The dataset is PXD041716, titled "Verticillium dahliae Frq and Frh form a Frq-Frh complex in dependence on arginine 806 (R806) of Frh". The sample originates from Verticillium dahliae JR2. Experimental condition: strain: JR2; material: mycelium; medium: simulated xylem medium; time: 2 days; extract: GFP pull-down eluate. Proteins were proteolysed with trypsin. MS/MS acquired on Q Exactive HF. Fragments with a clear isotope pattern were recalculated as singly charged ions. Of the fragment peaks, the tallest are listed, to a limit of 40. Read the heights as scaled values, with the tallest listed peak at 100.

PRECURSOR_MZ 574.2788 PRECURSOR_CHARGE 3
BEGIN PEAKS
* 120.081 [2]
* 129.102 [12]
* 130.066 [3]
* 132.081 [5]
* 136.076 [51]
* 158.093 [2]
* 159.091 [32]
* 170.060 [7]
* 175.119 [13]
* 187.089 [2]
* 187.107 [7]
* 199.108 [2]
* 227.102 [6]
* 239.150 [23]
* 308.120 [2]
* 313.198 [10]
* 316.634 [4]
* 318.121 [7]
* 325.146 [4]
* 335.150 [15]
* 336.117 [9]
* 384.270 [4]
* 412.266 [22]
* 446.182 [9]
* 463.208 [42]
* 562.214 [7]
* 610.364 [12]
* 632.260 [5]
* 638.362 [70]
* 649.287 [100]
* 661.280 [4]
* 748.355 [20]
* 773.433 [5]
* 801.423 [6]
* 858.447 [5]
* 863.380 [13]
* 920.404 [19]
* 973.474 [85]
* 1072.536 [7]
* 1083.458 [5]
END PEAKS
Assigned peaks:
129.10 a1+
136.08 imm Y
158.09 y1-NH3+
159.09 imm W
175.12 y1+
199.11 internal-PE-CO
227.10 internal-PE
313.20 b2+
316.63 y4-NH3++
318.12 y2-NH3+
325.15 y4++
335.15 y2+
336.12 internal-YGD
384.27 a3+
412.27 b3+
446.18 y3-NH3+
463.21 y3+
562.21 internal-PEYGD
610.36 a5+
632.26 y4-NH3+
638.36 b5+
649.29 y4+
661.28 internal-PEYGDV
748.36 y5+
773.43 a6+
801.42 b6+
858.45 b7+
863.38 y6+
920.40 y7+
973.47 b8+
1072.54 b9+
1083.46 y8+
Candidate: [+57.0215]-VRVPEYGDVWQC[+57.0215]R
Conf.: 0.70
Lower-ranked matches: nothing close